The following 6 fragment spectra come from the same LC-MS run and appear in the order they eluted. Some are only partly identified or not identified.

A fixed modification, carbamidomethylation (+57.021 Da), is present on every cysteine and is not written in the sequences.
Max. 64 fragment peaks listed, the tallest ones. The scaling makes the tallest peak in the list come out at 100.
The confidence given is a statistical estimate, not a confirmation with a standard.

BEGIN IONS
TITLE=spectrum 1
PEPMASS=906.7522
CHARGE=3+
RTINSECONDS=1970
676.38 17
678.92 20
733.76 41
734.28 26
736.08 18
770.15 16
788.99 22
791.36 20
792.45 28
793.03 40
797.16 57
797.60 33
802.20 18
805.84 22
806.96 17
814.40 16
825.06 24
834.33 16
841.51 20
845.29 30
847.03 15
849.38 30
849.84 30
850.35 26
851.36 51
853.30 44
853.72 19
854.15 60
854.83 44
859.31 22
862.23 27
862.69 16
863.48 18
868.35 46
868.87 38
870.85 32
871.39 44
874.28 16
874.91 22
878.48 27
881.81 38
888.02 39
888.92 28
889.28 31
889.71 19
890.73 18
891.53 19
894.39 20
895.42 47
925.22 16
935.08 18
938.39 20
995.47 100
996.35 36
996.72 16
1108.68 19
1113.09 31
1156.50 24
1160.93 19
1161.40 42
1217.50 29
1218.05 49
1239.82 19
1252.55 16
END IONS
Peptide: GNLNPKDGQQNANDGSIGSPMQSSSSK, 90%
Peak assignments:
ion	m/z
y10	995.47
y8	851.36
y24²⁺	1218.05
b14²⁺	733.76
y26³⁺	888.02
y10 13C	996.35
b16²⁺	805.84
y9	938.39
y11	1108.68
b13²⁺	676.38
y8-NH3 or y17²⁺	834.33
b17²⁺	862.69
y13	1252.55

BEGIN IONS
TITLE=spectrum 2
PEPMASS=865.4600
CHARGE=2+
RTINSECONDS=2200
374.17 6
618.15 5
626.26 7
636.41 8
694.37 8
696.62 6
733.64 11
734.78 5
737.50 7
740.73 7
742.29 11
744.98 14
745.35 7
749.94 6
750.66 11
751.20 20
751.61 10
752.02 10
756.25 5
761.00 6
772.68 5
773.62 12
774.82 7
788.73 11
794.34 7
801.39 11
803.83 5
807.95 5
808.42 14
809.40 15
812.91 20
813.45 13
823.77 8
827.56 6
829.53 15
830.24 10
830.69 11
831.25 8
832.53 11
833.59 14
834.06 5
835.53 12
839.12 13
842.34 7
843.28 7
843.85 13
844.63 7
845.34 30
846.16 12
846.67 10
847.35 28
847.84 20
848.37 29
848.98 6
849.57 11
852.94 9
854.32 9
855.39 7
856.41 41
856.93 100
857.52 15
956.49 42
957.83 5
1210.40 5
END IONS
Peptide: QLSSSASLPLKEDQAR, 90%
Peak assignments:
ion	m/z
precursor-H2O²⁺	856.93
y8	956.49
y14²⁺	744.98
y15²⁺	801.39
b9-NH3	854.32
y7-NH3	842.34
y3	374.17
y5	618.15
b8-H2O	756.25

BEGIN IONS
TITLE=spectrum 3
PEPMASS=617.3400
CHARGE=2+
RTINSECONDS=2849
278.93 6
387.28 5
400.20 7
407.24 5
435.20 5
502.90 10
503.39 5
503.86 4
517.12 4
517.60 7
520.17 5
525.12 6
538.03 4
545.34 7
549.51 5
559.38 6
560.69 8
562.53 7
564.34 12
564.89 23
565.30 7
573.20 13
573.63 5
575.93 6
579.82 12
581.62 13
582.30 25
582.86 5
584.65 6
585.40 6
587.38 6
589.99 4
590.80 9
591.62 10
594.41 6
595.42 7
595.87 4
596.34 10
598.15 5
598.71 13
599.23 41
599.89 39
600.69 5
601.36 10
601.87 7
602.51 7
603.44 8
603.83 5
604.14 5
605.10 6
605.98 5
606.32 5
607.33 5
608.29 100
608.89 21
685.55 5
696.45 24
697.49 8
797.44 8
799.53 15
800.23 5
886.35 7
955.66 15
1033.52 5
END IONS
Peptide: M(+15.99)MGTTPVIIVR, 70%; MM(+15.99)GTTPVIIVR, 30%
The doubt is over which residue is modified.
Peak assignments (best match):
ion	m/z
precursor-H2O²⁺	608.29
y5	599.23
y5-NH3	582.30
y6	696.45
y9	955.66
y7	797.44
y6 13C	697.49
b2	278.93
y3	387.28
b5-H2O	520.17
b5	538.03

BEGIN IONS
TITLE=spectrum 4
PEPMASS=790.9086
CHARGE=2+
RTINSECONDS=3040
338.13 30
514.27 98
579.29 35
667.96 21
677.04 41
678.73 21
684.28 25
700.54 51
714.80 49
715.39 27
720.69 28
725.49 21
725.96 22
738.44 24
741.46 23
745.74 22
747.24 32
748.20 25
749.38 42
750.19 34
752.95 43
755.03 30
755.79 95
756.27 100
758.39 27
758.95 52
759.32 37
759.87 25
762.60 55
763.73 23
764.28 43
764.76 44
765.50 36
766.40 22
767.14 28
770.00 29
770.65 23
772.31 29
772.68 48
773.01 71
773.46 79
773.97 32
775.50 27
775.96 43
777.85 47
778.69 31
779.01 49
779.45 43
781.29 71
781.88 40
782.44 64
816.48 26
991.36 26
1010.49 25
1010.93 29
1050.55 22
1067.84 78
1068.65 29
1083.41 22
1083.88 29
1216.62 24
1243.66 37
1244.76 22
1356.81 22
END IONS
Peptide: SHLHDLLADDVFAK, 90%
Peak assignments:
ion	m/z
precursor-H2O²⁺	781.88
y11	1243.66
y5	579.29
b3	338.13
b7	816.48
y9	991.36
b11	1216.62
y11 13C	1244.76
y12	1356.81

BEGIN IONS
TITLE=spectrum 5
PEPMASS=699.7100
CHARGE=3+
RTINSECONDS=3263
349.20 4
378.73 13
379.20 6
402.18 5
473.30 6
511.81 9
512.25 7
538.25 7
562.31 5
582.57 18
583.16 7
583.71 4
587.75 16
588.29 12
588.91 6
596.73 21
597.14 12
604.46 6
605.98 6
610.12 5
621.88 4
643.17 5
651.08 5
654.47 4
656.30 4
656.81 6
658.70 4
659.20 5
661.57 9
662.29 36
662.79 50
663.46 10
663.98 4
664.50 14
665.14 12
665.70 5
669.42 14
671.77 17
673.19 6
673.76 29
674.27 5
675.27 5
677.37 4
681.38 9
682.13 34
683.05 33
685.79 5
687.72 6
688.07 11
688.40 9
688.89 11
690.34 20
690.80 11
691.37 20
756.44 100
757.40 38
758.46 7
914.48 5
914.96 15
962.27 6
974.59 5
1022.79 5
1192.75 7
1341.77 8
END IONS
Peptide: GVLPATQAQGVTSMPSVAAGVR, 90%
Peak assignments:
ion	m/z
y8	756.44
b14-H2O²⁺	662.79
y8 13C	757.40
b13-H2O²⁺	596.73
y12²⁺	587.75
y19²⁺	914.96
y8²⁺	378.73
b11²⁺	511.81
b14	1341.77
y11²⁺	538.25
b13²⁺	605.98
y5	473.30
y10	974.59
b12²⁺	562.31
y4	402.18
b4-H2O	349.20

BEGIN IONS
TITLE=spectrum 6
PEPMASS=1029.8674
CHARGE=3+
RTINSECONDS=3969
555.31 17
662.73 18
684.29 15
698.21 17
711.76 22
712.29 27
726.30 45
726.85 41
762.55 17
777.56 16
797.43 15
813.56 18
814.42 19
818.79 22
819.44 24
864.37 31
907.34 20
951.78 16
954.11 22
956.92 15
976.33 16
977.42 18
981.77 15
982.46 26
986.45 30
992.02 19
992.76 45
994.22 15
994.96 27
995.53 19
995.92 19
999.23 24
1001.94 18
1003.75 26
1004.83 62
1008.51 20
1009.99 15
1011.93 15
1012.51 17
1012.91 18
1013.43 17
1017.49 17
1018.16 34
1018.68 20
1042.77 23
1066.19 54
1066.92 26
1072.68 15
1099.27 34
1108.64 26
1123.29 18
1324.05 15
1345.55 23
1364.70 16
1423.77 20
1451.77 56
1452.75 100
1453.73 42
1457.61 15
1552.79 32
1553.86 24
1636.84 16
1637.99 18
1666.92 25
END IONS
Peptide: VRGEEEIPDGAVAVLTPDMPDVLSHVSVR, 90%
Peak assignments:
ion	m/z
y13	1451.77
y13²⁺	726.30
y14	1552.79
b14²⁺	712.29
y10	1108.64
y19²⁺	1003.75
y14 13C	1553.86
b9-NH3	1008.51
b7	813.56
b16 13C	1637.99
b16	1636.84
y6	684.29
y7	797.43
b28²⁺	1457.61
y25²⁺	1324.05

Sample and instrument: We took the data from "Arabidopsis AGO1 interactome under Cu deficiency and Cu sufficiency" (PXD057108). The specimen is from Arabidopsis thaliana. Protease for the digest: trypsin. Precursors were fragmented using CID; instrument: Orbitrap Fusion. MS2 resolution: low (0.5 m/z tolerance).